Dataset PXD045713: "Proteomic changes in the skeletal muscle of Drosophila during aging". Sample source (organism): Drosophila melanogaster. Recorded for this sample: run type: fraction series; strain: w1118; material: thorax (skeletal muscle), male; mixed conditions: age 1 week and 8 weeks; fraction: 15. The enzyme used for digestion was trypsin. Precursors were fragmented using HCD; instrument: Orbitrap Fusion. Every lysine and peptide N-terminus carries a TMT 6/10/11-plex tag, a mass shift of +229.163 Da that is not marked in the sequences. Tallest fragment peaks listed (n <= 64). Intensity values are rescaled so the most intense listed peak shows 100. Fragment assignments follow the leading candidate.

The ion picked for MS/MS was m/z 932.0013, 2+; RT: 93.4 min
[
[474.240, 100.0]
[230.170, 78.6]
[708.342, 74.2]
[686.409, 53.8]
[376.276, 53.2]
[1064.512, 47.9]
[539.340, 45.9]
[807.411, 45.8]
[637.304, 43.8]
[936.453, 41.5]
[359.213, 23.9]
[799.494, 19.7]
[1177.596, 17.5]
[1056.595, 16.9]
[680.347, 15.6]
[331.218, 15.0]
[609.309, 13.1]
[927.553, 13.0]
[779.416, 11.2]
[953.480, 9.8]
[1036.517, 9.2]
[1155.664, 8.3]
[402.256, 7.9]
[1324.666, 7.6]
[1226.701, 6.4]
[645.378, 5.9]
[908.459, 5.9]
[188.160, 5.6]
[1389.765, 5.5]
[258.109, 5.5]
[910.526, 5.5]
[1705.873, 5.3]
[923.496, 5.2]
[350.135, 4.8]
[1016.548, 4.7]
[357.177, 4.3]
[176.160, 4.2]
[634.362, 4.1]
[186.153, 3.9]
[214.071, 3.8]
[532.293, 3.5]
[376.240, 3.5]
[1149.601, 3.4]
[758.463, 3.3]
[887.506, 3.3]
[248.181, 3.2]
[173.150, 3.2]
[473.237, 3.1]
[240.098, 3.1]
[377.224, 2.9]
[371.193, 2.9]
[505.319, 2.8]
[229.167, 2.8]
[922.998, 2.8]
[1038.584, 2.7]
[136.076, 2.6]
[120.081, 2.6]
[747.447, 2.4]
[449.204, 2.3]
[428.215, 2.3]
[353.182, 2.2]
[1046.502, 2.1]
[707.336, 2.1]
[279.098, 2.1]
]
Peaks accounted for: y1 at 376.276, y2 at 539.340, y3 at 686.409, y4 at 799.494, y5 at 927.553, y6 at 1056.595, y7 at 1155.664, y8 at 1226.701, y9 at 1389.765, b1 at 359.213, b2 at 474.240, b3 at 637.304, b4 at 708.342, b5 at 807.411, b6 at 936.453, b7 at 1064.512, b8 at 1177.596, b9 at 1324.666, y5-NH3 at 910.526, y6-H2O at 1038.584, b7-H2O at 1046.502, a1 at 331.218, a3 at 609.309, a4 at 680.347, a5 at 779.416, a6 at 908.459, a7 at 1036.517, a8 at 1149.601, p-H2O++ at 922.998, p-NH3++ at 923.496, internal EQ-H2O at 240.098, internal EQ at 258.109, internal DY at 279.098, internal DYA at 350.135, internal EQI-H2O at 353.182, internal VEQ at 357.177, internal EQI at 371.193, internal AVEQ at 428.215, internal DYAV at 449.204, immonium F at 120.081, immonium Y at 136.076, whole tag at 230.170
Interpretation: EDYAVEQIFYK
Posterior probability: 0.99
Could also be: -
Modified residues: only the fixed ones
Elemental formula: C82[13C]8H133N15[15N]2O25
Explained intensity: 90%
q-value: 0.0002
Order not fixed by the main ion series: none